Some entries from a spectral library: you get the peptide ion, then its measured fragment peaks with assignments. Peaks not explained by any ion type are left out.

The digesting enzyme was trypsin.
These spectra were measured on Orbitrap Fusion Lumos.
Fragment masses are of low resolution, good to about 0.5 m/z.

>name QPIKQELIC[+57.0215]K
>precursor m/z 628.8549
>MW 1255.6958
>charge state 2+
129.11  260 y1-H2O
147.14  144 y1
208.07  68 b2-H2O
289.01  95 y2-H2O
307.24  549 y2
322.31  39 b3-NH3
420.29  147 y3
578.37  124 b5-NH3
619.95  1000 precursor-H2O^2
662.16  119 y5
706.30  50 b6-H2O
707.32  116 b6-NH3
773.40  51 y6-NH3
790.35  67 y6
819.55  115 b7-H2O
918.47  53 y7
932.51  78 b8-H2O
//
Certainty: 99%

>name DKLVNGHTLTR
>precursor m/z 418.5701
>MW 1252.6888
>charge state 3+
110.00  984 imm H
175.17  655 y1
244.09  143 b2
314.28  1000 y5^2 or b6^2
400.01  301 y7^2
490.32  406 y4
627.41  412 y5 or b6
684.47  242 y6
798.48  523 y7
//
Certainty: 99%

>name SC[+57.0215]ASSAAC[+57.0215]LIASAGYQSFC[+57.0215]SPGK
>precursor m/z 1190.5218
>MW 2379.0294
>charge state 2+
129.08  65 y1-H2O
135.93  53 imm Y
147.13  96 y1
204.12  182 y2
230.16  55 b2-H2O
248.07  244 b2
301.26  1000 y3
319.15  247 b3
370.17  157 y4-H2O
388.18  630 y4
475.29  150 b5-H2O
548.29  363 y5
617.15  185 b7-H2O
635.20  174 b7
695.19  321 y6
782.23  428 y7
795.16  117 b8
892.36  69 y8-H2O
910.41  66 y8
//
Certainty: 99%